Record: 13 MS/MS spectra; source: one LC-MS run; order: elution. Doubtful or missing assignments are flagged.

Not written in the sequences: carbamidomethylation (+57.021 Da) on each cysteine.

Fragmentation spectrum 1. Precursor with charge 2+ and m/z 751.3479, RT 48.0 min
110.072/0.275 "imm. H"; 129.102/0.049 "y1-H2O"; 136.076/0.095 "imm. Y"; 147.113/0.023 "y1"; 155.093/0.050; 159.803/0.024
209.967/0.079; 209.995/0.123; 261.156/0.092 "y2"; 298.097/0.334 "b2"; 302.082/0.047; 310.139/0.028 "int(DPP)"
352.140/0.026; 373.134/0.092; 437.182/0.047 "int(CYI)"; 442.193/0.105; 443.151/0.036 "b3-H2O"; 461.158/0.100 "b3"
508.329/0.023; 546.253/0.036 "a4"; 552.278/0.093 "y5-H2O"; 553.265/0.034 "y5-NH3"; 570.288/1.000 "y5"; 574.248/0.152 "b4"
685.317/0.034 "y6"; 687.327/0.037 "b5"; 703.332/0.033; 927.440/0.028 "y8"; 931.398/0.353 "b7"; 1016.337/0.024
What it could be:
1. HCYILEDPPDNK at M+1 | 99%
Chemical formula: C65H97N17O22S
Share of listed intensity explained: 82%
Cleavages seen: 8 of 11

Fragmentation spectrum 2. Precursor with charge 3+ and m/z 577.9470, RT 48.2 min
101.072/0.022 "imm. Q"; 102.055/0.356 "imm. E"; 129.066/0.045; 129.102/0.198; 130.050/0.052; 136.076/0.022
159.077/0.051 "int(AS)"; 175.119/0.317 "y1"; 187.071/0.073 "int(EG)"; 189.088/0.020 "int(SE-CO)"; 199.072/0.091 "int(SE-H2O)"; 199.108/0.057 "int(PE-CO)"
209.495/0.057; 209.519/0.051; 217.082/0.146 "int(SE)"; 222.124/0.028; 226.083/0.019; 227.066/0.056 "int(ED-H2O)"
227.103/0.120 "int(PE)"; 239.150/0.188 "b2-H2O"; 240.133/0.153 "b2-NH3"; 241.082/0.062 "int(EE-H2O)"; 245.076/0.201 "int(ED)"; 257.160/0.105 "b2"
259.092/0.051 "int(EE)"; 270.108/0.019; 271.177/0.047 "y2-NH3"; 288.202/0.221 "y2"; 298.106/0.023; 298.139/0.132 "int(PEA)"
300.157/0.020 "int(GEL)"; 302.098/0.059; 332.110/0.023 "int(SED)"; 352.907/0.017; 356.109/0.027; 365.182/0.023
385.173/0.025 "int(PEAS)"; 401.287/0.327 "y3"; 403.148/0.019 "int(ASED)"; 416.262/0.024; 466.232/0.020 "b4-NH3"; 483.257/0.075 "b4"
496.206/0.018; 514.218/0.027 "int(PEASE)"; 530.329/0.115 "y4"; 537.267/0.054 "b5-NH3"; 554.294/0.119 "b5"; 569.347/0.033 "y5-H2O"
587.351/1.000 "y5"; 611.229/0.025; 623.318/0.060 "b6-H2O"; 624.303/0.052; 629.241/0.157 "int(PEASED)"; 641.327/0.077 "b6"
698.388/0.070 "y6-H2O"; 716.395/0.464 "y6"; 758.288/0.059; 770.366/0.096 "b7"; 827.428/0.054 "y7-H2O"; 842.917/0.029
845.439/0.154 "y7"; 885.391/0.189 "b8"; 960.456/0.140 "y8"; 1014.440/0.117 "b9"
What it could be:
1. KQPEASEDEEGELLR at M+2 | 99%
Chemical formula: C71H116N20O30
Share of listed intensity explained: 87%
Cleavages seen: 12 of 14

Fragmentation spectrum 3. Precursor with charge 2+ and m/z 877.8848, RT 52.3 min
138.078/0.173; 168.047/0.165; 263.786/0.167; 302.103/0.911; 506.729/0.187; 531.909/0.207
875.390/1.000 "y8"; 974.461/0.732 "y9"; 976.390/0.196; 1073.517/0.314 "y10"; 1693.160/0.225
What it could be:
1. SGNSDGYVVGENDDLGR at M+1 | 60%

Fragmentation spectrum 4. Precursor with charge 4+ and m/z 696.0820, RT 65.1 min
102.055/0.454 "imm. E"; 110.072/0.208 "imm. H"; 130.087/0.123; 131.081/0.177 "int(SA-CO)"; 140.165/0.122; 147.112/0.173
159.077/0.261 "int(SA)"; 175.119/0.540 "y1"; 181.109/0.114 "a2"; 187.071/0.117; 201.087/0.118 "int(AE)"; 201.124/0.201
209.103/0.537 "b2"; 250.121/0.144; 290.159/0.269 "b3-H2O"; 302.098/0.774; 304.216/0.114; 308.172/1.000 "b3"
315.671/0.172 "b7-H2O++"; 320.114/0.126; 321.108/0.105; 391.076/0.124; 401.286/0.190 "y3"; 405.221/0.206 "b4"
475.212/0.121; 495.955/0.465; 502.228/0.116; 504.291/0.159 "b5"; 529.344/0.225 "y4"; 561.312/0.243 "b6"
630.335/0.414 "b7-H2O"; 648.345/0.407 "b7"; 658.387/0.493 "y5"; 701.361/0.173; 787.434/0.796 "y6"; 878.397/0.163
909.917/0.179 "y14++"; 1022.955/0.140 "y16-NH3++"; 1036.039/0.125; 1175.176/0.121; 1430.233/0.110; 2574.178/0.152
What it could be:
1. HAVPVGSAENNM[+15.9949]QHYNDIEEQIIR at M+1 | 95%
Chemical formula: C117H182N36O41S
Share of listed intensity explained: 67%
Cleavages seen: 12 of 23
Protein: Plant UBX domain-containing protein 13 (PUX13, Q9C5G7)

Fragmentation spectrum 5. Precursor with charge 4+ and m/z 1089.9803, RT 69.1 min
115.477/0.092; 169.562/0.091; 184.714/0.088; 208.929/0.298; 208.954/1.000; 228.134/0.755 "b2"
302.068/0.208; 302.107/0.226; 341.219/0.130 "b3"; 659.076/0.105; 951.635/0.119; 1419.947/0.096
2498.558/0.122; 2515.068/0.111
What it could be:
1. LNLNTVCEEAQCPNIGECWN[+0.9840]GGGDGVATATIMVLGDTCTR at M+2 | 30%
2. VQIPGEGGNPDENM[+15.9949]NATESASGALADSQKDEANSMEYDNRK at M+1 | 15%
3. LNLN[+0.9840]TVCEEAQCPNIGECWNGGGDGVATATIMVLGDTCTR at M+2 | 5%
4. LNLNTVCEEAQCPN[+0.9840]IGECWNGGGDGVATATIMVLGDTCTR at M+2 | 5%

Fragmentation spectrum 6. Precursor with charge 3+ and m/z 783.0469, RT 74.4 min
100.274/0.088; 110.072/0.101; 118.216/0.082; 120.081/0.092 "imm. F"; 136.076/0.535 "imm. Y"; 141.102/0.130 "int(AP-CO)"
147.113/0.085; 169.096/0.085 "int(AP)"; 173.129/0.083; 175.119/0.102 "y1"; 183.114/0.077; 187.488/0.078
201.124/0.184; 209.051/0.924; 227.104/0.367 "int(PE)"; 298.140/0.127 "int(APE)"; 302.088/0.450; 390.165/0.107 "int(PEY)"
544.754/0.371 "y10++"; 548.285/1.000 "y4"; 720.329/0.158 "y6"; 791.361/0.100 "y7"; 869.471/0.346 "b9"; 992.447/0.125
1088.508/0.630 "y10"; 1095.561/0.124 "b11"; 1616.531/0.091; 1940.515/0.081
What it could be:
1. EKIDAAVAAPEYPAEAGDPFER at M+1 | 90%
Chemical formula: C104H156N26O36
Share of listed intensity explained: 64%
Cleavages seen: 7 of 21

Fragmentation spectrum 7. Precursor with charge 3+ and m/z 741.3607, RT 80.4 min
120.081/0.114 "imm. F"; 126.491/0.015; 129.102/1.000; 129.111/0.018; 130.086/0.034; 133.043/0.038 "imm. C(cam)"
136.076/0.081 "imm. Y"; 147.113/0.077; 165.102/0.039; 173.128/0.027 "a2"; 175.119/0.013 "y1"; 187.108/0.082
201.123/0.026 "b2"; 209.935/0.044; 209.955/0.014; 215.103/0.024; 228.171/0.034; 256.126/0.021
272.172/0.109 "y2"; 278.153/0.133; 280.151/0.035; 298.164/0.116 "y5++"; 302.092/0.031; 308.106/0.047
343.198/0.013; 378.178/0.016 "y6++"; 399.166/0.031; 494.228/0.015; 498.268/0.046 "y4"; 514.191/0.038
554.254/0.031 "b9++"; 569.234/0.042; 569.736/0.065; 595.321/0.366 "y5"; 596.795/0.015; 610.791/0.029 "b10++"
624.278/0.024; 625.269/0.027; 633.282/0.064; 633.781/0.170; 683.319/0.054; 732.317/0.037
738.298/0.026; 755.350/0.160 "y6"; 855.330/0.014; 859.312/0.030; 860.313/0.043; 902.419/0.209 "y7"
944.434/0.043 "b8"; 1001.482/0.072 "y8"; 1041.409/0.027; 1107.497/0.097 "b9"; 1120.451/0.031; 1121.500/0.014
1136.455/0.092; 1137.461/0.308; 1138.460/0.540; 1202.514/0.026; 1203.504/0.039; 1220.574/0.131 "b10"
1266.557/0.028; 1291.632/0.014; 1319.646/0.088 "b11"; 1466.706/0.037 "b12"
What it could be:
1. VTDEVRDEYLVFCPPEPR at M+1 | 99%
Chemical formula: C98H149N25O32S
Share of listed intensity explained: 35%
Cleavages seen: 10 of 17

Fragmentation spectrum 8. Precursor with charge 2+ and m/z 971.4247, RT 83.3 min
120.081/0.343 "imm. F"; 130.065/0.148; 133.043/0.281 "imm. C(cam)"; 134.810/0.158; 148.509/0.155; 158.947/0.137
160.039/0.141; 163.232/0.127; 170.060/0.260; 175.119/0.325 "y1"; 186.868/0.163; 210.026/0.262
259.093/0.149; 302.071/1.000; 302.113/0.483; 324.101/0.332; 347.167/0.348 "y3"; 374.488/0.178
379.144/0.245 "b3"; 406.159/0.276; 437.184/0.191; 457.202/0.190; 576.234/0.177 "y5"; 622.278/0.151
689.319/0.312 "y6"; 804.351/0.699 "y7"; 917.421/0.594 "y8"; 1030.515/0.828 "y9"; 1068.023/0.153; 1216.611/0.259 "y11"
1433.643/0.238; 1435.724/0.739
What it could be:
1. FACEGCSVLLDINDGDR at M+1 | 99%
Chemical formula: C79H125N23O30S2
Share of listed intensity explained: 44%
Cleavages seen: 9 of 16

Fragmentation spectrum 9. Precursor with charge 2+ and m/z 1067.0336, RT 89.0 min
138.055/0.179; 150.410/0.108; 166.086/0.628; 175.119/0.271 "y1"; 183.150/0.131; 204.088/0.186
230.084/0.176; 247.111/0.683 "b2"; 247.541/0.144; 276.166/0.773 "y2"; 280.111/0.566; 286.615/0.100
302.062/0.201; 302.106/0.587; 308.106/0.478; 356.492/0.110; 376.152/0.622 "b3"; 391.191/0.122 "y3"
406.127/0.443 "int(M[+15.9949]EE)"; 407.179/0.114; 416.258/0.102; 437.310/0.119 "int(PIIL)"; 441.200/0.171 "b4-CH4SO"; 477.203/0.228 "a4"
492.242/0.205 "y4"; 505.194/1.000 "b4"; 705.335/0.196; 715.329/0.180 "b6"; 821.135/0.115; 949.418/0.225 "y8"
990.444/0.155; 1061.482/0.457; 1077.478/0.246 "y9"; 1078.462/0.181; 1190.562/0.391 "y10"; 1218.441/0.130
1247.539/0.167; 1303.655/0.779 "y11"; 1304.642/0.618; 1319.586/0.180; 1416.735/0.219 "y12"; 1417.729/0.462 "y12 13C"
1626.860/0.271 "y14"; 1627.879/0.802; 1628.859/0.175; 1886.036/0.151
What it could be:
1. VM[+15.9949]EEPIILLQDENVTDTR at M+2 | 99%
Chemical formula: C90H151N23O34S
Share of listed intensity explained: 51%
Cleavages seen: 12 of 17
Protein: (thale cress) hypothetical protein (AXX17_At5g30760, A0A178UJI8)

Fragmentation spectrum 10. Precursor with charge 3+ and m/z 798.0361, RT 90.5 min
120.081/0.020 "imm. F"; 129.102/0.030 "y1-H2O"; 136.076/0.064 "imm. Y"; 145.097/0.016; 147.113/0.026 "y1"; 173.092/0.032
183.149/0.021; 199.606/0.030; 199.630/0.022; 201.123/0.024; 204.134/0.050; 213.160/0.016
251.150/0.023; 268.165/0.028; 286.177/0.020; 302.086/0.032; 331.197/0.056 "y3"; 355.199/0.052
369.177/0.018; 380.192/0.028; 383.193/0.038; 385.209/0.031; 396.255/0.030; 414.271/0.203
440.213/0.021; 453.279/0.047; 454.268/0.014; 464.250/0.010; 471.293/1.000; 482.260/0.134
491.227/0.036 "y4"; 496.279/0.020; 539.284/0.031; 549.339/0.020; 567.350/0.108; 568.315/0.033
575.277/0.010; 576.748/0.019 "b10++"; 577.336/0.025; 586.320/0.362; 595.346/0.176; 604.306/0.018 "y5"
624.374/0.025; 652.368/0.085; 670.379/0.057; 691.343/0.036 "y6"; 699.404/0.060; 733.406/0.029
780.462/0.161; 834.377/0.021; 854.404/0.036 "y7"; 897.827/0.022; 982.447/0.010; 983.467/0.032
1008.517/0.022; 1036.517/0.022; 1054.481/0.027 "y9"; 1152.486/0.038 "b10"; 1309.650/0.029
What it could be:
1. KFLDGEEMSDLAAEYSICPSK at M+2 | 90%
Chemical formula: C103H160N24O37S2
Share of listed intensity explained: 11%
Cleavages seen: 8 of 20

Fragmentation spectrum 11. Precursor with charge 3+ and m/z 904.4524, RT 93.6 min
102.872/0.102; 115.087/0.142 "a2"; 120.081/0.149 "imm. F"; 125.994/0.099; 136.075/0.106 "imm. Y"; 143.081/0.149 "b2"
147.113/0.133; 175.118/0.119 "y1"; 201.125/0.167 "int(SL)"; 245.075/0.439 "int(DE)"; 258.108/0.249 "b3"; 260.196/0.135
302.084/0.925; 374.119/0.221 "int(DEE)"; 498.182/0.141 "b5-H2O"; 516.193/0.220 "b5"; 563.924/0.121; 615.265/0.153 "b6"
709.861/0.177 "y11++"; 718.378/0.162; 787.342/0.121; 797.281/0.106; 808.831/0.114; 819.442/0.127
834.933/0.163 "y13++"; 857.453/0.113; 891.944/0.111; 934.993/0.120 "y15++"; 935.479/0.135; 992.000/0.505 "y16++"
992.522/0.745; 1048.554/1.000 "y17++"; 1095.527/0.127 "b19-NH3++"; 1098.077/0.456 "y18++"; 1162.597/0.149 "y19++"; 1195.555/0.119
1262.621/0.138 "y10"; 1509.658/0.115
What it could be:
1. AADEEVLNSLHIRPYTFSYSELR at M+1 | 99%
Chemical formula: C121H184N32O39
Share of listed intensity explained: 59%
Cleavages seen: 11 of 22

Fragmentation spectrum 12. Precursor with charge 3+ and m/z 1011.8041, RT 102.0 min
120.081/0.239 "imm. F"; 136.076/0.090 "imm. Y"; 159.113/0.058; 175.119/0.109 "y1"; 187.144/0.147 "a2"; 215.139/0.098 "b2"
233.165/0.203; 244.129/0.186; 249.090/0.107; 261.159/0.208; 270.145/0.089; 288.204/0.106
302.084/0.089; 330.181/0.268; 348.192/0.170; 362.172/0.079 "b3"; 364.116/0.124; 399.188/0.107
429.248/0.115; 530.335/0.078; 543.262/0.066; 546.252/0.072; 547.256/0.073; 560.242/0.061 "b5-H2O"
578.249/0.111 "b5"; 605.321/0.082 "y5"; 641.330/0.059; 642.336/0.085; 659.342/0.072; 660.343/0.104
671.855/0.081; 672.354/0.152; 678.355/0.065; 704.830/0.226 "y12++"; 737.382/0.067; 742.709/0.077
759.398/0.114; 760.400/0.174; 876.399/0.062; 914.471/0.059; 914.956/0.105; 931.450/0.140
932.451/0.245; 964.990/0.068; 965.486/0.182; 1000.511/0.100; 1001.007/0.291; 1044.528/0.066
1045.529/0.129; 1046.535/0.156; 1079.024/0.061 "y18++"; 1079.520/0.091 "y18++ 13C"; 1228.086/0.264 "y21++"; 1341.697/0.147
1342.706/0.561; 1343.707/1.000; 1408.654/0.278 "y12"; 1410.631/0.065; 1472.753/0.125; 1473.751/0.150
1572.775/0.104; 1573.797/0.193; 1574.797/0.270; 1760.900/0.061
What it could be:
1. TLM[+15.9949]TDPNSPIIDFYPTDFEVDMNGKR at M+1 | 90%
Chemical formula: C133H202N32O45S2
Share of listed intensity explained: 21%
Cleavages seen: 7 of 25

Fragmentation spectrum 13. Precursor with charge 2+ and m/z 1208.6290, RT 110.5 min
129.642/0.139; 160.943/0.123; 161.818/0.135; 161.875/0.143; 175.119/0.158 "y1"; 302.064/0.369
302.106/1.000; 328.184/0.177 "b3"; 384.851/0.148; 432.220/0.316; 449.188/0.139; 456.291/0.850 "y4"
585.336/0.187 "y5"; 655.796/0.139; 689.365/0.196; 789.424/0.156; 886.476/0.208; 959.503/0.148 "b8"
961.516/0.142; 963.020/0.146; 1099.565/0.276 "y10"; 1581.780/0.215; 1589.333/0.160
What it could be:
1. VIDWFGQLQQVDVNSVEPAIR at M+3 | 70%
2. VIDWFGQLQ[+0.9840]QVDVNSVEPAIR at M+2 | 5%
A deamidated peptide is hard to tell from a heavier isotope of the unmodified one.

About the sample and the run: The sample originates from Arabidopsis thaliana. The sample: strain: Columbia-0; genotype: wild type. Protease used: trypsin. Measured on Q Exactive HF (HCD).